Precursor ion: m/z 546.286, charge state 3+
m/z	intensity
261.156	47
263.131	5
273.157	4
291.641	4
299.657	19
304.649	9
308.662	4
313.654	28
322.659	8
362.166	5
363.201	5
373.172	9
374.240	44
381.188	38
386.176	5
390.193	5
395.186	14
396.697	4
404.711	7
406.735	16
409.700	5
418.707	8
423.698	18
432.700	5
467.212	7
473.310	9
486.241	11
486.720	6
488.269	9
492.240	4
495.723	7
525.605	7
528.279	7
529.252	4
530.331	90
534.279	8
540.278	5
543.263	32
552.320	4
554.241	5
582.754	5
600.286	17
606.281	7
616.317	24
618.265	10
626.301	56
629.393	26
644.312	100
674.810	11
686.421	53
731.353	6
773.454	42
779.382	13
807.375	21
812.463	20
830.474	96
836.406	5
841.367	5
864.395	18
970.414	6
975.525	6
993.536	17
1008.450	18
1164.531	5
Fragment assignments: 261.156 -> y3 | 374.240 -> y4 | 473.310 -> y5 | 530.331 -> y6 | 629.393 -> y7 | 686.421 -> y8 | 773.454 -> y9 | 830.474 -> y10 | 993.536 -> y11 | 486.241 -> b6 | 543.263 -> b7 | 644.312 -> b8 | 322.659 -> b8²⁺ | 807.375 -> b9 | 864.395 -> b10 | 432.700 -> b10²⁺ | 1008.450 -> b12 | 1164.531 -> b14 | 812.463 -> y10-H2O | 406.735 -> y10-H2O²⁺ | 975.525 -> y11-H2O | 488.269 -> y11-H2O²⁺ | 263.131 -> b7-H2O²⁺ | 626.301 -> b8-H2O | 313.654 -> b8-H2O²⁺ | 395.186 -> b9-H2O²⁺ | 423.698 -> b10-H2O²⁺ | 467.212 -> b11-H2O²⁺ | 495.723 -> b12-H2O²⁺ | 616.317 -> a8 | 779.382 -> a9 | 540.278 -> parent-H2O³⁺
Putative IDs:
1. GRGGGTGTYGSGVGVLGGK	0.99
Share of listed intensity explained: 78% | Cleavages seen: 11 of 18 | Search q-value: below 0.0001 | From protein: FHA domain/TonB domain protein (MXAN_4867, Q1D2U8) | Location: 508-526 | Measured neutral mass: 1635.836 Da
Probably mixed in: C(cam)KHEPALLAGHEDSFETSR, charge 4, m/z 546.76; its peaks: 363.201 -> y3 | 492.240 -> y4 | 836.406 -> b7 | 841.367 -> y7 | 970.414 -> y8

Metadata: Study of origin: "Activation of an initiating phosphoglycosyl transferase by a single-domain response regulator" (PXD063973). The sample under study is from Myxococcus xanthus DK 1622. The sample: strain: DK1622 background; material: cells. Proteolysis was carried out with trypsin. Setup: Orbitrap Exploris 480, HCD.